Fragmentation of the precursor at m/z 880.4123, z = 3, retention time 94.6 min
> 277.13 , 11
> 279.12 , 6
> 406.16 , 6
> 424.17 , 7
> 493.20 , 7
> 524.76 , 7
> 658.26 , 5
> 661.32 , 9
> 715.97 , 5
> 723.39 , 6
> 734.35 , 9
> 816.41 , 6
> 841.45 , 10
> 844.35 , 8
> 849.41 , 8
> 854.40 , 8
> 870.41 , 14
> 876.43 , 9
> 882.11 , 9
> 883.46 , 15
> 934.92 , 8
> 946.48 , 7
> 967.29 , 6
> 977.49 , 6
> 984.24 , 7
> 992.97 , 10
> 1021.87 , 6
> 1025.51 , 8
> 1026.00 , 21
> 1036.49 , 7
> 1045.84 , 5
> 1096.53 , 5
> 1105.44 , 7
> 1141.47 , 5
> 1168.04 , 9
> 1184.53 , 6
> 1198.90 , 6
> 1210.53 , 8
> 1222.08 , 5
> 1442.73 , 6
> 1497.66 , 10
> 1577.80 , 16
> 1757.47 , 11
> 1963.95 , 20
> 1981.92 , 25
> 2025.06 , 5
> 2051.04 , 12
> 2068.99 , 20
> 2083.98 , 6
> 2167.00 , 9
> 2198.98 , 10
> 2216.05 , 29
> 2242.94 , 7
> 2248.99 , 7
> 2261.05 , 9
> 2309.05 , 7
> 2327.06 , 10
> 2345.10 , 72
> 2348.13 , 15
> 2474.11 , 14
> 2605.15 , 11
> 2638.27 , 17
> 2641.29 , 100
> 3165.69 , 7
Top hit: VIEHIM(+15.99)EDLDTNADKQLSFEEF
Match probability: 30%
Peak labels:
406.16 → y3-H2O
424.17 → y3
658.26 → y5
934.92 → b16 2+
1026.00 → b18-H2O 2+
1096.53 → b9
1497.66 → b13
1963.95 → b17-H2O
1981.92 → b17
2068.99 → b18
2198.98 → b19-NH3
2216.05 → b19
2327.06 → b20-H2O
2345.10 → b20
2474.11 → b21

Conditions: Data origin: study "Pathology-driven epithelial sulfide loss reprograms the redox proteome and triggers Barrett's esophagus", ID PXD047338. The material is from Homo sapiens. The sample: material: esophageal biopsy. The protein sample was treated with trypsin for digestion. The experiment used timsTOF Pro 2 as its mass spectrometer.